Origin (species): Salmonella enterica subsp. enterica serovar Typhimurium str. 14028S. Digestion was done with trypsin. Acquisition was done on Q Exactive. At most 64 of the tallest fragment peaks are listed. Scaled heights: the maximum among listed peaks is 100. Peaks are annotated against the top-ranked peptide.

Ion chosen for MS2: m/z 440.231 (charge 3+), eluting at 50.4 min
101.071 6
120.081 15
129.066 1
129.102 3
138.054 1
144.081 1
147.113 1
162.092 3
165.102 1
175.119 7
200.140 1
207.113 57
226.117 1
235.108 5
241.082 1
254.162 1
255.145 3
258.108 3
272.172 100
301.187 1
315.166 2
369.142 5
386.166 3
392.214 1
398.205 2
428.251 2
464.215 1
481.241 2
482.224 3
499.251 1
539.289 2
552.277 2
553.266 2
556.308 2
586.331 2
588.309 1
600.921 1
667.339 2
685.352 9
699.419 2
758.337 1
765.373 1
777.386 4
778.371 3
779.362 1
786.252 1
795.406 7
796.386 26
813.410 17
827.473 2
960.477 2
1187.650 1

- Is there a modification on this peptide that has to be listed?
  None.

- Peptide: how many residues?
  A total of 11 residues.

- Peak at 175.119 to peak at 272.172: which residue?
  Delta = 97.053; match: proline (P) (residue mass 97.053).

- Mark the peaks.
  272.172 y2+ | 207.113 a2+ | 120.081 immonium F | 175.119 y1+ | 101.071 immonium Q | 235.108 b2+ | 255.145 y2-NH3+ | 258.108 QE internal | 386.166 QEQ internal | 428.251 LAKD internal | 315.166 AKD internal | 586.331 y5+ | 699.419 y6+ | 827.473 y7+ | 254.162 y2-H2O+ | 499.251 QEQL internal | 200.140 AK internal

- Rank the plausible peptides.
  SFQEQLAKDPR
Estimated probability: 0.99
Other possibilities: none

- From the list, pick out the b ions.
  b2.

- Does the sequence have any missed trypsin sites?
  1, after K8.

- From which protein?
  Maltose/maltodextrin-binding periplasmic protein (malE, P19576, Salmonella typhimurium), residues 332 to 342 (other genes whose proteins hold it: 5).

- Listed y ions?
  y1, y2, y5, y6 and y7.